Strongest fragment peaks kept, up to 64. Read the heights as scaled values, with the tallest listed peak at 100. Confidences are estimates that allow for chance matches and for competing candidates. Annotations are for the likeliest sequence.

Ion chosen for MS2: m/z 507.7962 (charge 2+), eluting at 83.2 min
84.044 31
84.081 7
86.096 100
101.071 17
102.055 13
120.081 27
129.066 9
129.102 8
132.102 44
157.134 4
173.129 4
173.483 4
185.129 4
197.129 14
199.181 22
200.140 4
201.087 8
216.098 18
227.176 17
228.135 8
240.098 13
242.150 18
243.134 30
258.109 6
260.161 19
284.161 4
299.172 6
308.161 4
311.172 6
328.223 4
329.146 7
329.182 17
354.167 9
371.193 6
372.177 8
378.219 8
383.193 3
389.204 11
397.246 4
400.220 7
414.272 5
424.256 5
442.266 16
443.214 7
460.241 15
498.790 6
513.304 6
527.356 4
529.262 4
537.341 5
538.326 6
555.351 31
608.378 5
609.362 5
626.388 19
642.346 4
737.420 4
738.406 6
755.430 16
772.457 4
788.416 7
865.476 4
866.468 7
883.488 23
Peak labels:
y1	132.10
y2	260.16
y3	389.20
y4	460.24
y7	788.42
b2	227.18
b3	328.22
b4	442.27
b5	555.35
b6	626.39
b7	755.43
b8	883.49
y2-H2O	242.15
y2-NH3	243.13
y3-H2O	371.19
y3-NH3	372.18
y4-NH3	443.21
b4-H2O	424.26
b5-H2O	537.34
b5-NH3	538.33
b6-H2O	608.38
b6-NH3	609.36
b7-H2O	737.42
b7-NH3	738.41
b8-H2O	865.48
b8-NH3	866.47
a2	199.18
a4	414.27
a5	527.36
prec-H2O++	498.79
int LA-CO	157.13
int LA	185.13
int NL-CO	200.14
int AE	201.09
int TN	216.10
int NL	228.14
int EQ-H2O	240.10
int EQ	258.11
int NLA	299.17
int LTN-H2O	311.17
int AEQ	329.15
int LTN	329.18
int TNLA	400.22
immonium E-H2O	84.04
immonium L/I	86.10
immonium Q	101.07
immonium E	102.06
Best match: ILTNLAEQL
Reliability: confident, 99%
PTMs: none
Formula: C45H79N11O15
Explained intensity: 84%
Precursor neutral mass: 1013.578 Da

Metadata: organism=Homo sapiens. Sample conditions: run type: fraction series; strain: SK-N-MC expressing HLA-A*02:01; material: cells; health: Ewing sarcoma; treatment: interferon gamma; dose: 100 IU/mL; time: 24 h; extract: HLA class I peptides (bb7.2 immunoprecipitation); fraction: 4. No protease digestion was performed before the peptides were measured. Data were collected with HCD fragmentation on Orbitrap Fusion.